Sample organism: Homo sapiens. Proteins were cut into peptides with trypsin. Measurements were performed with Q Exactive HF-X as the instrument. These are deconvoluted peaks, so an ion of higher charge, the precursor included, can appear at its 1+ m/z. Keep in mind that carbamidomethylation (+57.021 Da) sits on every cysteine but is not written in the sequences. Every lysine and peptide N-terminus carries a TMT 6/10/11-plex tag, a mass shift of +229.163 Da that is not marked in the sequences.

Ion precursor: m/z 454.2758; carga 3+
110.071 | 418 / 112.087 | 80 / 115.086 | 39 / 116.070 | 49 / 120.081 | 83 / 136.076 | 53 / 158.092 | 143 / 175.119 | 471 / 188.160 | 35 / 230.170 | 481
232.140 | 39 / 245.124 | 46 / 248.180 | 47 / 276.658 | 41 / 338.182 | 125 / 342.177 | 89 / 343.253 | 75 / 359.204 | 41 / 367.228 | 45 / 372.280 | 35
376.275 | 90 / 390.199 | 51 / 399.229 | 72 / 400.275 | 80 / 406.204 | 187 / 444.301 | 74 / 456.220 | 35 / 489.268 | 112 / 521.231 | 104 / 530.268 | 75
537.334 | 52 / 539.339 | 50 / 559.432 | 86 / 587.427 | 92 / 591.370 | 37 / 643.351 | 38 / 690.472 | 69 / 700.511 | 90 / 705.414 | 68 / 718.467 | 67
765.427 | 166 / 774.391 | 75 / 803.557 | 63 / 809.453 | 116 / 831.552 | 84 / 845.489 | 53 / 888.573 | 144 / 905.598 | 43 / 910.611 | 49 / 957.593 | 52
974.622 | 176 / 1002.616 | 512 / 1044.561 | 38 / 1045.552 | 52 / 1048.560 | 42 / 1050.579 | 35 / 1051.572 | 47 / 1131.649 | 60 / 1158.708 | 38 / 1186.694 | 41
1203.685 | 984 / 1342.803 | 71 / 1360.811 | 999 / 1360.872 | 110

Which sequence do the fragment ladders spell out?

The precursor has m/z 454.2758 and charge 3+, which gives a neutral mass of 1359.806 Da.

y fragments, read from the C-terminus, starting with one water and one proton (19.018):
y1 175.119: +156.101 = R
y3 359.204: +184.085 = a gap that may be P + S (this step gives no order)
y5 530.268: +171.064 = a gap that may be G + N (this step gives no order)
y6 643.351: +113.083 = L/I
y7 774.391: +131.040 = M
From the last y ion to the intact peptide (MH+): 586.42 = K(+229.16) with the terminal +229.16

b ions, from the N-terminus, starting at a proton (1.007):
b1 587.427: +586.420 = K(+229.16) with the terminal +229.16
b2 718.467: +131.040 = M
b3 831.552: +113.085 = L/I
b4 888.573: +57.021 = G
b5 1002.616: +114.043 = N
b7 1186.694: +184.078 = a gap that may be P + S (this step gives no order)
Interval from the last b ion to the full peptide (MH+ less H2O): 156.11 = R

Result: KMLGN[184.078]R, incomplete where a mass is shown. I and L are not distinguished.

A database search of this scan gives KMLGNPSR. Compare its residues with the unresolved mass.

184.078 = PS (calculated 184.085)
The peptide's calculated mass is 1359.806 Da.

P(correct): 99%
Explained peaks:
- y1, 175.119
- y3, 359.204
- y5, 530.268
- y6, 643.351
- y7, 774.391
- b1, 587.427
- b2, 718.467
- b3, 831.552
- b4, 888.573
- b5, 1002.616
- b7, 1186.694
- y1-NH3, 158.092
- y2-NH3, 245.124
- y3-NH3, 342.177
- y4-NH3, 456.220
- a1, 559.432
- a2, 690.472
- a3, 803.557
- a5, 974.622
- a7, 1158.708
- precursor, 1360.811
- imm. R-NH3, 112.087
- tag ion, 230.170